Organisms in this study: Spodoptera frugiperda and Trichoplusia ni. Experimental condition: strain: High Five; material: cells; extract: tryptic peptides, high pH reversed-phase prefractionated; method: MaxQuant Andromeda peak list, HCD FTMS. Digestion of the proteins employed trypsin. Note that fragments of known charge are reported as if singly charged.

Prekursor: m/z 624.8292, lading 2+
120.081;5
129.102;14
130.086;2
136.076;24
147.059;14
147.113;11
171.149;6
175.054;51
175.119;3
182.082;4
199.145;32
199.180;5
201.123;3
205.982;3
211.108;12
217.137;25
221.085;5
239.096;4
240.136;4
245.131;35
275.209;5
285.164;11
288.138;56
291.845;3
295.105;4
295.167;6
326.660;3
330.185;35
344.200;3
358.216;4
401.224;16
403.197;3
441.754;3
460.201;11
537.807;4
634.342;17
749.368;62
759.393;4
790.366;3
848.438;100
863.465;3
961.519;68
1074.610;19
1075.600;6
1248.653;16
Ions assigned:
m/z 147.113: y1 +K
m/z 275.209: y2 +K
m/z 634.342: y5 +TEE
m/z 749.368: y6 +D
m/z 848.438: y7 +V
m/z 961.519: y8 +L
m/z 1074.610: y9 +L
m/z 537.807: y9 2+
m/z 175.054: b1 +(carb)-M
m/z 288.138: b2 +L
m/z 401.224: b3 +L
m/z 129.102: y1-H2O
m/z 130.086: y1-NH3
m/z 147.059: a1
m/z 1248.653: precursor
Hits:
* (carb)-MLLVDTEEKK (confidence 0.85)
Modified residues: carbamylation on the N-terminus; Formula: C53H93N13O19S; Monoisotopic mass: 1247.6431 Da; Precursor mass error: +0.6 ppm; Intensity explained: 63%; Cleavages seen: 7 of 9; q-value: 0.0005; Stretches of unproven order: T6-E8